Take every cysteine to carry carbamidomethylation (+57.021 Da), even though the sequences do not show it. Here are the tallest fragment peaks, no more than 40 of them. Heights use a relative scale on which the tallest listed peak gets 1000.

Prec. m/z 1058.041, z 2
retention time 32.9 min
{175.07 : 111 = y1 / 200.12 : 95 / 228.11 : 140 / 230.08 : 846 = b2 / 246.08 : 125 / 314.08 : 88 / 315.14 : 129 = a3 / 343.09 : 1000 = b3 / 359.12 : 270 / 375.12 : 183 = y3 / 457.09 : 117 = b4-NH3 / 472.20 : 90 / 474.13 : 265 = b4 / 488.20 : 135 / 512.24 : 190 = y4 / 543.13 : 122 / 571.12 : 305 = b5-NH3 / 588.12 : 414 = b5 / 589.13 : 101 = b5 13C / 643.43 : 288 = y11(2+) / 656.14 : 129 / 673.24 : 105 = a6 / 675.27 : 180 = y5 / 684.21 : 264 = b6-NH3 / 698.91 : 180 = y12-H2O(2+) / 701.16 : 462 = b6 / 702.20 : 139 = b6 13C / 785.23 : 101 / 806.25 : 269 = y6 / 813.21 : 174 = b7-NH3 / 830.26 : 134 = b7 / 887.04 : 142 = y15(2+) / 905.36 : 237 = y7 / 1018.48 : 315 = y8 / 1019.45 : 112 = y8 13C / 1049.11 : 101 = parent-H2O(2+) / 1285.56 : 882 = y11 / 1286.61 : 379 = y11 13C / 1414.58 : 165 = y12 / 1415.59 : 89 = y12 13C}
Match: DNIMNIEPGILVMYHSIR
Estimated confidence: 0.99
Modified residues: none; Molecular formula: C93H151N25O27S2; Theoretical neutral mass: 2114.0653 Da; Share of listed intensity explained: 86%; Bonds covered: 13 of 17; Protein: Integrator complex subunit 3 (IntS3, Q7PLS8); Organism: Drosophila melanogaster; Observed mass: 2114.067 Da; Order taken from the database: D1-N2, P8-I10, S16-I17

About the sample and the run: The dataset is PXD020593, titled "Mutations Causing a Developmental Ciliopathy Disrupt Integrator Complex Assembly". Species listed for the study: Drosophila melanogaster and Homo sapiens. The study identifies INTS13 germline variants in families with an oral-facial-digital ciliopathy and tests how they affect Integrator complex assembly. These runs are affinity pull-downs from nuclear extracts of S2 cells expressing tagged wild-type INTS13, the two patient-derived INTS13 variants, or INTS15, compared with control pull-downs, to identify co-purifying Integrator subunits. Proteins were digested with trypsin. Instrument for these spectra: Orbitrap Fusion. Fragment m/z values are accurate only to about 0.5.